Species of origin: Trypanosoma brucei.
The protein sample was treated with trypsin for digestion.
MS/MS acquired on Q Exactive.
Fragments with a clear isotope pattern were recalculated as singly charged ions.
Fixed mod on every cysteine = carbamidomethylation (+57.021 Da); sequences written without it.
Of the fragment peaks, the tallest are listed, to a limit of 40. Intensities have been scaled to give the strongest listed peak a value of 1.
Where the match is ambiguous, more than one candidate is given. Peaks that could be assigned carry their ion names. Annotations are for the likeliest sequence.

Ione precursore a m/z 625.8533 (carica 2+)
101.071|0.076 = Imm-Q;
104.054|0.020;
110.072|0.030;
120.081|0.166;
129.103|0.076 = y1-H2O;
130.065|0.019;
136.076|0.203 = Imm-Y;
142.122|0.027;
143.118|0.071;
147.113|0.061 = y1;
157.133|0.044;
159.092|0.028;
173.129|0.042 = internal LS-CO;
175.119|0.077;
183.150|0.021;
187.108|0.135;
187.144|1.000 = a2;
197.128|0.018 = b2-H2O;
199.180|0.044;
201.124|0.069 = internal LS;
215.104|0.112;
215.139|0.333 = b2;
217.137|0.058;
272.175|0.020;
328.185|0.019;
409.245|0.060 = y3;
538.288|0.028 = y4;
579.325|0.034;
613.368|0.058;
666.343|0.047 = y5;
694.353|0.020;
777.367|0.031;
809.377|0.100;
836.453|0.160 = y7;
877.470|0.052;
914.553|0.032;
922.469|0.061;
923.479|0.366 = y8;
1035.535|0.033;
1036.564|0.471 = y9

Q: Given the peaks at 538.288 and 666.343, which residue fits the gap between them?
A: The spacing comes out at 128.055. That corresponds to glutamine (Q), residue mass 128.059.

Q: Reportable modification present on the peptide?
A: Modifications to report: none.

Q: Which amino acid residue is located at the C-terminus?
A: K, that is, lysine.

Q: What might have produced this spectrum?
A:
#1 TILSGLQEYVK: 0.99

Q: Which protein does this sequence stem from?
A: Tyrosyl/methionyl-tRNA synthetase, putative (Tb08.5H5.270, Q57UK5), residues 96 to 106.

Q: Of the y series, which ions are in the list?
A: y1, y3, y4, y5, y7, y8 and y9.

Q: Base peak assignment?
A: The peak at m/z 187.144 is a2: the first 2 residues (TI), charge 1+, minus CO.

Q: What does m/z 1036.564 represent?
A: m/z 1036.564, ion y9, the last 9 residues (LSGLQEYVK), charge 1+.